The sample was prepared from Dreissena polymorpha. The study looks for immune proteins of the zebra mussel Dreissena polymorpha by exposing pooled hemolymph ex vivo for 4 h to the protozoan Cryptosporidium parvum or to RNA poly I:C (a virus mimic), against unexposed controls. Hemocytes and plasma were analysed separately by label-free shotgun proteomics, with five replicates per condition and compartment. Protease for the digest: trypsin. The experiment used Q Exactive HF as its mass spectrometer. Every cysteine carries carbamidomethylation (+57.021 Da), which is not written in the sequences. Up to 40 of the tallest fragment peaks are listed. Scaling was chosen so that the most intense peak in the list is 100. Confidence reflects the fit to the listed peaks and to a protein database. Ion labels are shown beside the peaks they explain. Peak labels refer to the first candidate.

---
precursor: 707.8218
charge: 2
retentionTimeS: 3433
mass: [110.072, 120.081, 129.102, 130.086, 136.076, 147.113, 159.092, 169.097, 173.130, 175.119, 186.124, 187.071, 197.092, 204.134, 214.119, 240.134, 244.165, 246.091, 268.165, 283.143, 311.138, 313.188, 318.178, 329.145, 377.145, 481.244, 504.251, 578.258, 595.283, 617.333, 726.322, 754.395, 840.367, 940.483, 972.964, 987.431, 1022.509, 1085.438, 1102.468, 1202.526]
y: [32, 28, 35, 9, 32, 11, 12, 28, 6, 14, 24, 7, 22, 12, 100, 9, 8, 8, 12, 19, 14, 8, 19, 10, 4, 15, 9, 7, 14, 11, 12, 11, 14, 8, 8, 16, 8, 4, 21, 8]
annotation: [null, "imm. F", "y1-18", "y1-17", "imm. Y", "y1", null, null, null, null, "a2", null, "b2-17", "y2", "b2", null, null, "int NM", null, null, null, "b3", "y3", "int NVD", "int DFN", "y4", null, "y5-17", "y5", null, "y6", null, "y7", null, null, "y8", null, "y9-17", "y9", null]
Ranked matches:
1. VNVDFNMNYNGK: 99%
Modified residues: none | Molecular formula: C61H91N17O20S | Theoretical neutral mass: 1413.6347 Da | Error: -4.0 ppm | Intensity explained: 66% | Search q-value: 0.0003 | Protein match: VWFD domain-containing protein (DPMN_105036, A0A9D4H8U5) | Residues: 172-183 | Order taken from the database: V1-N2